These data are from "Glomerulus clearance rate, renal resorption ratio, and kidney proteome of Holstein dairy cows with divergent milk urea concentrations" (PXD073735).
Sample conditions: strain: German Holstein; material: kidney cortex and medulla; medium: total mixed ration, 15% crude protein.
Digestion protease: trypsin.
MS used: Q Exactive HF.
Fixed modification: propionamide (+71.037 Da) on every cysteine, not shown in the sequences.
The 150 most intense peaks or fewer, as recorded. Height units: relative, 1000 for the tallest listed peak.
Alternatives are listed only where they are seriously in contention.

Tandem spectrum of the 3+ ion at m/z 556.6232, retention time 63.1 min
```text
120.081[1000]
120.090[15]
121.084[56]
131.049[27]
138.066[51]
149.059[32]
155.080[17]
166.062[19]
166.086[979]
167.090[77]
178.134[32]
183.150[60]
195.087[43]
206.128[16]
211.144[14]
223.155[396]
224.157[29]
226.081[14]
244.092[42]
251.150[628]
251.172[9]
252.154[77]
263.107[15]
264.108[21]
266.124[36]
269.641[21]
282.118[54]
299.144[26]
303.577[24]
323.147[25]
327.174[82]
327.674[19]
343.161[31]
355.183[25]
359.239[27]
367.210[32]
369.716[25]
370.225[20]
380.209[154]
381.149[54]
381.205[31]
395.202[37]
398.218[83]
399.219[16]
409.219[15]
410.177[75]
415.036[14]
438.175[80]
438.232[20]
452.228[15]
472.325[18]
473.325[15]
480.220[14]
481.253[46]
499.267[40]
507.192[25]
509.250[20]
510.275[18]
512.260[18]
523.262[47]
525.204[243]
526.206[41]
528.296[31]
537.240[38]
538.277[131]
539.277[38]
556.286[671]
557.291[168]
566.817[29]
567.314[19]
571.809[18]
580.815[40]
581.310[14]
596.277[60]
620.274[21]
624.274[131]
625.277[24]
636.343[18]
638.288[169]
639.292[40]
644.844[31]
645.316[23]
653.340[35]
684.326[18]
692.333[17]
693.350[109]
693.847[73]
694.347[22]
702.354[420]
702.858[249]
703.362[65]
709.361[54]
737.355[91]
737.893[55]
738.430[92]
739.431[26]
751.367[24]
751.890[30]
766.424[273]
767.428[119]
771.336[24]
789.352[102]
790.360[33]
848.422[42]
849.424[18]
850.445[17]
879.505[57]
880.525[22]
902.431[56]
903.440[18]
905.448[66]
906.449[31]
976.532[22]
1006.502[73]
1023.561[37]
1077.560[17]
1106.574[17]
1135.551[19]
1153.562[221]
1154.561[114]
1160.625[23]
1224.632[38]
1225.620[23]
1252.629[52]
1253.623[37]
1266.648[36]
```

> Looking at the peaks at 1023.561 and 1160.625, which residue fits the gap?
Peak-to-peak difference 137.064; matches histidine (H), residue mass 137.059.

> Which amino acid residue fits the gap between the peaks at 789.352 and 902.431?
The two peaks differ by 113.079; this matches leucine or isoleucine (L/I), residue mass 113.084.

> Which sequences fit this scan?
HLFTGPILSGHQDVF, firm

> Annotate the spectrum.
y1 = 166.086, y7 = 789.352, y8 = 902.431, y13(2+) = 709.361, b2 = 251.150, b3 = 398.218, b4 = 499.267, b6 = 653.340, b6(2+) = 327.174, b7 = 766.424, b8 = 879.505, b10 = 1023.561, b11 = 1160.625, b11(2+) = 580.815, b12(2+) = 644.844, b13(2+) = 702.354, b14(2+) = 751.890, y7-18 = 771.336, y12-18 = 1252.629, b3-18 = 380.209, b4-18 = 481.253, b5-18 = 538.277, b5-18(2+) = 269.641, b11-18(2+) = 571.809, b13-18(2+) = 693.350, a2 = 223.155, a3 = 370.225, a7 = 738.430, internal GP = 155.080, internal PI-28 = 183.150, internal GH = 195.087, internal PI = 211.144, internal QD = 244.092, internal SGH-18 = 264.108, internal HQ = 266.124, internal SGH = 282.118, internal GHQ = 323.147, internal QDV = 343.161, internal HQD = 381.149, internal LSGH = 395.202, internal SGHQ = 410.177, internal GHQD = 438.175, internal HQDV = 480.220, F immonium = 120.081, F immonium+i = 121.084, y1+i = 167.090, a2+i = 224.157, b2+i = 252.154, b6(2+)+i = 327.674, b3+i = 399.219, b5-18+i = 539.277, b13-18(2+)+i = 693.847, b13-18(2+)+2i = 694.347, b13(2+)+i = 702.858, b13(2+)+2i = 703.362, a7+i = 739.431, b7+i = 767.428, y7+i = 790.360, y8+i = 903.440, y12-18+i = 1253.623

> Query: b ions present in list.
b2, b3, b4, b6, b7, b8, b10, b11, b12, b13 and b14.

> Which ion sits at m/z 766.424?
The signal at m/z 766.424 is annotated b7: the first 7 residues (HLFTGPI), charge 1+.

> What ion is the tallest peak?
The ion F immonium gives the peak at m/z 120.081; it corresponds to the immonium ion of phenylalanine.

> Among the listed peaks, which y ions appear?
y1, y7, y8 and y13.